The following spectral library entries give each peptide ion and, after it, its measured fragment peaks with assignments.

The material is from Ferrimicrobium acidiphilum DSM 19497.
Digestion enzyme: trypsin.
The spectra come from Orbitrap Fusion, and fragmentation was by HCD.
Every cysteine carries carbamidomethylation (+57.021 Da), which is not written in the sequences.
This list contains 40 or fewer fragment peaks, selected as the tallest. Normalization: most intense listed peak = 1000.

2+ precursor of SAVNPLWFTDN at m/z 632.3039
(120.0806, 84) "immonium F"
(133.0606, 245) "y(1)"
(159.0768, 78) "b(2)"
(173.3834, 215)
(211.1441, 59)
(214.1181, 95)
(217.0826, 106)
(231.0611, 105) "y(2)-NH3"
(248.0879, 320) "y(2)"
(258.1443, 86) "b(3)"
(325.1875, 83) "internal-NPL"
(349.1348, 117) "y(3)"
(367.7229, 292)
(372.1900, 63) "b(4)"
(397.2228, 130) "internal-PLW"
(423.7621, 66)
(424.2645, 792)
(451.3213, 224)
(459.2775, 60)
(459.7836, 1000)
(469.2410, 91) "b(5)"
(496.2048, 238) "y(4)"
(509.3176, 325)
(522.3575, 191)
(544.3154, 87)
(565.2985, 73) "b(6)-NH3"
(579.3807, 772)
(582.3244, 75) "b(6)"
(602.3710, 89)
(663.4049, 86)
(682.2754, 75) "y(5)"
(692.4671, 57)
(734.4377, 423)
(751.3841, 98) "b(7)-NH3"
(768.4014, 123) "b(7)"
(779.4979, 210)
(847.5233, 191)
(892.4239, 74) "y(7)"
(918.5610, 318)
(1017.6257, 77)
Match probability: 99%

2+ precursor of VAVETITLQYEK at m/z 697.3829
(124.9523, 43)
(143.1178, 203) "a(2)"
(147.1125, 46) "y(1)"
(171.1126, 455) "b(2)"
(173.3920, 334)
(191.0848, 67)
(201.1229, 102) "internal-VE-CO"
(219.0771, 40)
(225.1595, 111)
(229.1189, 159) "internal-VE"
(270.1813, 178) "b(3)"
(383.1917, 66)
(399.2252, 62) "b(4)"
(439.2183, 138) "y(3)"
(443.2549, 38) "internal-VETI"
(482.2624, 94) "b(5)-H2O"
(493.6032, 43)
(496.2770, 55)
(500.2738, 65) "b(5)"
(549.2706, 58) "y(4)-H2O"
(550.2598, 49)
(567.2791, 171) "y(4)"
(580.7822, 48)
(588.3160, 100)
(595.3537, 49) "b(6)-H2O"
(603.3285, 181) "y(10)-H2O 2+"
(679.3676, 45)
(680.3660, 171) "y(5)"
(688.3804, 82) "precursor-H2O 2+"
(781.4122, 679) "y(6)"
(892.4677, 149)
(894.4961, 484) "y(7)"
(897.9408, 50)
(948.4608, 40)
(995.5436, 934) "y(8)"
(1106.5736, 209) "y(9)-H2O"
(1124.5873, 1000) "y(9)"
(1175.6227, 112)
(1223.6534, 437) "y(10)"
(1294.6902, 174) "y(11)"
Match probability: 99%

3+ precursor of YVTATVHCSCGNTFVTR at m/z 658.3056
(160.8113, 25)
(173.3823, 65)
(180.2729, 27)
(235.1438, 414) "a(2)"
(263.1387, 99) "b(2)"
(315.4759, 33)
(375.2339, 37) "y(3)"
(404.9982, 27)
(603.4394, 34)
(652.3021, 63) "precursor-H2O 3+"
(669.7922, 145) "y(11) 2+"
(769.8497, 114) "y(13) 2+"
(805.3675, 143) "y(14) 2+"
(846.8893, 96) "y(15)-H2O 2+"
(847.3785, 80) "y(15)-NH3 2+"
(855.8893, 1000) "y(15) 2+"
(905.4155, 42) "y(16) 2+"
(905.9220, 89) "y(16) 2+ iso1"
(1017.1516, 32)
(1041.4773, 63) "y(9)"
(1201.5052, 146) "y(10)"
(1338.5629, 92) "y(11)"
(1390.3649, 40)
Match probability: 99%

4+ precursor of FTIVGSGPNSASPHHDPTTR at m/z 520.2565
(173.3842, 314)
(176.1069, 282)
(185.1646, 284)
(187.1445, 154)
(221.1286, 452) "a(2)"
(231.1130, 209) "b(2)-H2O"
(249.1238, 328) "b(2)"
(344.1979, 390) "b(3)-H2O"
(362.2083, 136) "b(3)"
(363.6811, 173) "y(6) 2+"
(432.2107, 228) "y(7) 2+"
(467.2213, 520)
(472.8942, 677) "y(13) 3+"
(474.2684, 947) "y(4)"
(480.7382, 398) "y(8) 2+"
(486.2292, 295)
(491.9009, 213) "y(14) 3+"
(524.2534, 295) "y(9) 2+"
(528.5775, 154)
(533.9152, 185)
(559.7724, 455) "y(10) 2+"
(567.2693, 178)
(572.9412, 184) "y(17) 3+"
(589.2950, 293) "y(5)"
(603.2888, 1000) "y(11) 2+"
(644.3417, 165) "b(7)-H2O"
(651.8019, 299) "y(12)-NH3 2+"
(660.3109, 525) "y(12) 2+"
(700.3265, 257) "y(13)-NH3 2+"
(708.8381, 365) "y(13) 2+"
(726.3577, 368) "y(6)"
(728.8347, 177) "y(14)-NH3 2+"
(737.3511, 260) "y(14) 2+"
(800.3685, 177) "y(16)-H2O 2+"
(800.8657, 452) "y(16)-NH3 2+"
(809.3759, 726) "y(16) 2+"
(809.8761, 944) "y(16) 2+ iso1"
(850.9036, 136)
(858.9066, 260) "y(17) 2+"
(960.4650, 208)
Match probability: 99%